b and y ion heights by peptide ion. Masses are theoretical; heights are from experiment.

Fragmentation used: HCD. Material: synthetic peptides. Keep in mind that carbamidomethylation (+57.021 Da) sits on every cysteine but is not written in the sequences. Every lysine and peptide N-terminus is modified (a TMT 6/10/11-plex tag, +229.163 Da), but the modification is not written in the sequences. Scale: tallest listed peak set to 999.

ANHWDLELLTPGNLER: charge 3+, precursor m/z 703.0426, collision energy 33
{1369.732, 10} = y12
{1254.705, 20} = y11
{1208.626, 10} = b8
{1141.621, 50} = y10
{1095.542, 40} = b7
{1012.579, 120} = y9
{966.500, 10} = b6
{899.495, 210} = y8
{853.415, 60} = b5
{786.410, 290} = y7
{738.388, 30} = b4
{685.363, 569} = y6
{661.359, 20} = b9++
{604.817, 290} = b8++
{588.310, 60} = y5
{552.309, 300} = b3
{548.275, 999} = b7++
{531.289, 20} = y4
{483.753, 330} = b6++
{427.211, 929} = b5++
{417.246, 10} = y3
{415.250, 70} = b2
{393.709, 30} = y7++
{369.698, 90} = b4++
{343.185, 110} = y6++
{301.207, 10} = b1
{276.658, 50} = b3++
{175.119, 70} = y1

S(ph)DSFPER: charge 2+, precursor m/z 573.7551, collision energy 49
{750.342, 30} = y6
{635.315, 410} = y5
{599.228, 20} = b3
{548.283, 70} = y4
{512.195, 40} = b2
{401.214, 230} = y3
{397.169, 30} = b1
{304.162, 40} = y2
{175.119, 999} = y1

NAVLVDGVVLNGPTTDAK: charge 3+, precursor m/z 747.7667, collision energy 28
{1380.805, 100} = b12
{1323.783, 100} = b11
{1209.740, 200} = b10
{1145.636, 300} = y9
{1096.656, 599} = b9
{1032.552, 699} = y8
{997.588, 999} = b8
{918.509, 799} = y7
{898.520, 999} = b7
{861.488, 799} = y6
{841.498, 300} = b6
{764.435, 100} = y5
{726.471, 300} = b5
{663.387, 399} = y4
{627.403, 399} = b4
{573.322, 100} = y9++
{562.340, 599} = y3
{516.780, 100} = y8++
{514.319, 200} = b3
{459.758, 300} = y7++
{447.313, 599} = y2
{431.248, 699} = y6++
{376.276, 399} = y1

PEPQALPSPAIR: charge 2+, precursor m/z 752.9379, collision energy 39
{1330.757, 100} = b11
{1217.673, 40} = b10
{1178.653, 50} = y11
{1049.610, 889} = y10
{962.551, 20} = b7
{952.557, 30} = y9
{865.498, 430} = b6
{824.499, 120} = y8
{752.414, 609} = b5
{681.377, 270} = b4
{640.378, 360} = y6
{553.318, 60} = b3
{543.325, 30} = y5
{456.266, 999} = b2
{359.240, 10} = y3
{327.223, 20} = b1
{288.203, 50} = y2
{175.119, 629} = y1

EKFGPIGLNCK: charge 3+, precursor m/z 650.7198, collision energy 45
{1414.846, 10} = b9
{1300.803, 20} = b8
{1234.682, 40} = y9
{1187.719, 80} = b7
{1130.697, 60} = b6
{1087.613, 130} = y8
{1030.592, 160} = y7
{1017.613, 40} = b5
{933.539, 80} = y6
{920.561, 260} = b4
{863.539, 170} = b3
{820.455, 440} = y5
{796.473, 20} = y10++
{763.433, 270} = y4
{716.471, 230} = b2
{707.927, 50} = b9++
{650.905, 30} = b8++
{650.349, 500} = y3
{594.363, 260} = b7++
{565.852, 180} = b6++
{536.306, 430} = y2
{509.310, 240} = b5++
{460.784, 999} = b4++
{432.273, 280} = b3++
{376.276, 380} = y1
{359.213, 380} = b1
{358.739, 240} = b2++
{268.657, 10} = y2++